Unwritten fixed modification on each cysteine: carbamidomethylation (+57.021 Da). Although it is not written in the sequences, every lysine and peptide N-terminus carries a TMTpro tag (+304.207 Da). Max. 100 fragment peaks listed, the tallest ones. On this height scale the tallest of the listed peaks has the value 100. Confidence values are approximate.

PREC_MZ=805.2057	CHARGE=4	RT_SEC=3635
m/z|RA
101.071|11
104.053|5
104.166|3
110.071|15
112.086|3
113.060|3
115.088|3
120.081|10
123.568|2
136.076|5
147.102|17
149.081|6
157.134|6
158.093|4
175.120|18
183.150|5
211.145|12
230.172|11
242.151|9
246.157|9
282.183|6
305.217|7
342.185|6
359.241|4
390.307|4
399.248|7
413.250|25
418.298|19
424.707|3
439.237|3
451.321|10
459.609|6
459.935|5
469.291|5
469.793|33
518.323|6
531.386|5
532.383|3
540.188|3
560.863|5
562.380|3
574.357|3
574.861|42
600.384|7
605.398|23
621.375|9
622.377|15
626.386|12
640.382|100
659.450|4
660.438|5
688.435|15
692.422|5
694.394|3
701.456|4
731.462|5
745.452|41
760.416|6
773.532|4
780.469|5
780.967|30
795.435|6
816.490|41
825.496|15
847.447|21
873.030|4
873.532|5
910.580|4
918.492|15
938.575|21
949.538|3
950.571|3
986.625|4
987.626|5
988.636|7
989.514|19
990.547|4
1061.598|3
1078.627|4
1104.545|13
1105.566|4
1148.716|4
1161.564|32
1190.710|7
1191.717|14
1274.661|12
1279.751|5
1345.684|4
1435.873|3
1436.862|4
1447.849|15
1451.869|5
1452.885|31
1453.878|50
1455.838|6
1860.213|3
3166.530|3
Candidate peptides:
1. AAQLHLPLMPLAALQALGDAASCQLLAR 99%
PTMs: only the fixed ones | Elemental formula: C136[13C]7H242N38[15N]2O39S2 | Mass error: +4.3 ppm | Share of listed intensity explained: 60% | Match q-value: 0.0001
Matched peaks: b9²⁺ = 640.382, b8²⁺ = 574.861, b13²⁺ = 816.490, b11²⁺ = 745.452, b6²⁺ = 469.793, y11 = 1161.564, b12²⁺ = 780.967, b5²⁺ = 413.250, b6 = 938.575, y7 = 847.447, y9 = 989.514, y1 = 175.120, y8 = 918.492, b5 = 825.496, b4 = 688.435, imm H = 110.071, y10 = 1104.545, internal-LP = 211.145, y12 = 1274.661, imm Q = 101.071, y2 = 246.157, internal-QL = 242.151, y5 = 600.384, tag ion = 305.217, y6 = 760.416, b7²⁺ = 518.323, internal-PLM = 342.185, internal-PLA = 282.183, imm M = 104.053, internal-LP-CO = 183.150, b9 = 1279.751, a4 = 660.438, b14²⁺ iso1 = 873.532, a6 = 910.580, y13 = 1345.684, y3 = 359.241, y1-NH3 = 158.093, b14²⁺ = 873.030, b8 = 1148.716, internal-PLMP = 439.237, imm R-NH3 = 112.086

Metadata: Organism: Mus musculus. Sample conditions: material: medial prefrontal cortex. Protein digestion was performed with trypsin. These spectra were measured on Orbitrap Fusion Lumos.